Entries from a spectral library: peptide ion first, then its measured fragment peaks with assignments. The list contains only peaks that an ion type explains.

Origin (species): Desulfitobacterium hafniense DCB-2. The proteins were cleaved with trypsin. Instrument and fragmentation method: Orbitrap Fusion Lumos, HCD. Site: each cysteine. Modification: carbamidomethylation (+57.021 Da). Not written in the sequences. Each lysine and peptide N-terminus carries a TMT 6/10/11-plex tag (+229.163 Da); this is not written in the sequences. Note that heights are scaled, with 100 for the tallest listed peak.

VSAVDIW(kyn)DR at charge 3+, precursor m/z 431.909
158.094 : 8 <y1-NH3>; 175.120 : 62 <y1>; 230.172 : 55 <whole tag>; 273.122 : 8 <y2-NH3>; 290.148 : 17 <y2>;
301.246 : 17 <a1>; 329.241 : 34 <b1>; 388.279 : 9 <a2>; 398.263 : 17 <b2-H2O>; 416.274 : 84 <b2>;
459.317 : 46 <a3>; 463.197 : 27 <y3-NH3>; 469.301 : 13 <b3-H2O>; 480.224 : 46 <y3>; 487.312 : 100 <b3>;
586.381 : 16 <b4>; 593.308 : 29 <y4>; 701.408 : 42 <b5>; 708.336 : 35 <y5>
Posterior probability: 90%

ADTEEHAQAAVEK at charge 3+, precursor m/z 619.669
102.056 : 5 <imm E>; 110.072 : 83 <imm H>; 200.104 : 8 <AQ internal>; 209.105 : 6 <HA internal>; 230.172 : 36 <whole tag>;
267.111 : 6 <EH internal>; 301.209 : 5 <b1>; 376.279 : 31 <y1>; 416.238 : 17 <b2>; 456.720 : 53 <b6++>;
487.311 : 5 <y2-H2O>; 492.239 : 20 <b7++>; 505.322 : 32 <y2>; 517.286 : 10 <b3>; 556.269 : 16 <b8++>;
591.787 : 11 <b9++>; 604.391 : 26 <y3>; 646.329 : 36 <b4>; 675.428 : 29 <y4>; 746.466 : 29 <y5>;
747.378 : 20 <a5>; 775.373 : 100 <b5>; 857.503 : 10 <y6-NH3>; 874.526 : 13 <y6>; 884.436 : 5 <a6>;
912.432 : 9 <b6>; 945.563 : 13 <y7>; 983.470 : 5 <b7>
Posterior probability: 99%